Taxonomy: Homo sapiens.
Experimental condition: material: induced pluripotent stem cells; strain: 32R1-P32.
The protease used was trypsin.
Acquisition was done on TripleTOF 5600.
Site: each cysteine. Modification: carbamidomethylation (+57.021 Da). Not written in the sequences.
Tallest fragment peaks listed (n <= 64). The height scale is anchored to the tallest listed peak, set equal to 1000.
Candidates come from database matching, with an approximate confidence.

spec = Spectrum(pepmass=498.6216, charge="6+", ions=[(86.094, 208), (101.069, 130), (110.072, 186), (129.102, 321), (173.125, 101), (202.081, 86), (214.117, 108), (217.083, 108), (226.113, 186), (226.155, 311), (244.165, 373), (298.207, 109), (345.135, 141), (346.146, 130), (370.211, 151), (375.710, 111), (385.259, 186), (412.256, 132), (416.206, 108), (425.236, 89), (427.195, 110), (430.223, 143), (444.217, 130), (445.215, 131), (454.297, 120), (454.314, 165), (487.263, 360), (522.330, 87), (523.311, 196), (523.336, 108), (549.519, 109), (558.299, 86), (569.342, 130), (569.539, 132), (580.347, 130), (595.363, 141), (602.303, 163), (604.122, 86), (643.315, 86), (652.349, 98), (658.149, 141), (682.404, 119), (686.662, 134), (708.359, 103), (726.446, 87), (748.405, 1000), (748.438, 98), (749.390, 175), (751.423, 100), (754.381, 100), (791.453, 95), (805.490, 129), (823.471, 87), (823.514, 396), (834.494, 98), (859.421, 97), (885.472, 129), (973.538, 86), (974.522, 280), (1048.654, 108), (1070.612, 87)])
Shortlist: {"SGVNSELVKRILNFLMHPKPSGKPLPK": "60%", "anything else": "40%"}
Labelled peaks: {"L/I immonium": 86.094, "H immonium": 110.072, "y1-H2O": 129.102, "y2-H2O": 226.155, "y2": 244.165, "internal KPSG": 370.211, "y8²⁺": 412.256, "b5-H2O": 427.195, "y4": 454.297, "internal PSGKPL": 580.347, "y7": 726.446, "y8-H2O": 805.490, "y8": 823.514, "y10": 1048.654, "b10": 1070.612}